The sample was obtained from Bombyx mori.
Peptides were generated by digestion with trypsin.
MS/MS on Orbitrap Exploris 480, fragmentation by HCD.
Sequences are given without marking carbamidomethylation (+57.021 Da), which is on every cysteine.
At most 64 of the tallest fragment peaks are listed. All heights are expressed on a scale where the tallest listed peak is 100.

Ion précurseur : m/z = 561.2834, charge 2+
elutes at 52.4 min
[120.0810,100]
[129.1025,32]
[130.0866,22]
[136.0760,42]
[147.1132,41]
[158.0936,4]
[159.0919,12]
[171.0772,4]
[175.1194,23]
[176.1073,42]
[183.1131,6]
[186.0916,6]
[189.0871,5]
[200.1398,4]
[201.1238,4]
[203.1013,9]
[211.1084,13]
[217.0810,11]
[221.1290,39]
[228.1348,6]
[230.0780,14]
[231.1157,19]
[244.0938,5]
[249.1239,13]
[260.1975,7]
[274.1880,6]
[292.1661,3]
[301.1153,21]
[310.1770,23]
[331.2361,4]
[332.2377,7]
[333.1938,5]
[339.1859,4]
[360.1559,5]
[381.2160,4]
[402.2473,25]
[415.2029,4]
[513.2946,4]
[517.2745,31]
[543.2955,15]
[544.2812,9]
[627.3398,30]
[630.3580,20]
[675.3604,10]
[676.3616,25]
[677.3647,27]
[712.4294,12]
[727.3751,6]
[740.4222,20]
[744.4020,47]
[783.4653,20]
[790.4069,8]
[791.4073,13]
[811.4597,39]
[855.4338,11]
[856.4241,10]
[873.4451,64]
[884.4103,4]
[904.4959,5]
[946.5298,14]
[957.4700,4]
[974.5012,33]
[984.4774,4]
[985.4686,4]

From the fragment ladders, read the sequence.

Neutral precursor mass: 1120.552 Da, from m/z 561.2834 at charge 2+.

In the y series, reading runs from the C-terminus and begins at water plus a proton (19.018):
y1 175.1194: +156.1016 = R
y2 274.1880: +99.0686 = V
y3 402.2473: +128.0593 = Q
y4 517.2745: +115.0272 = D
y5 630.3580: +113.0835 = L/I
y6 744.4020: +114.0440 = N
y7 873.4451: +129.0431 = E
y8 974.5012: +101.0561 = T
The last y ion falls 147.06 short of MH+, which corresponds to F

The peptide that matches is FTENLDQVR, with a calculated mass of 1120.551 Da. The steps do not tell L from I, so the letters chosen there are not shown by the ladders.

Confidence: secure, 99%
Peak annotations: {"y1": 175.1194, "y2": 274.1880, "y3": 402.2473, "y4": 517.2745, "y5": 630.3580, "y6": 744.4020, "y7": 873.4451, "y8": 974.5012, "b2": 249.1239, "y1-NH3": 158.0936, "y6-NH3": 727.3751, "y7-H2O": 855.4338, "y7-NH3": 856.4241, "y8-NH3": 957.4700, "b2-H2O": 231.1157, "b3-H2O": 360.1559, "a2": 221.1290, "int. NL-CO": 200.1398, "int. NL": 228.1348, "int. EN": 244.0938, "imm F": 120.0810}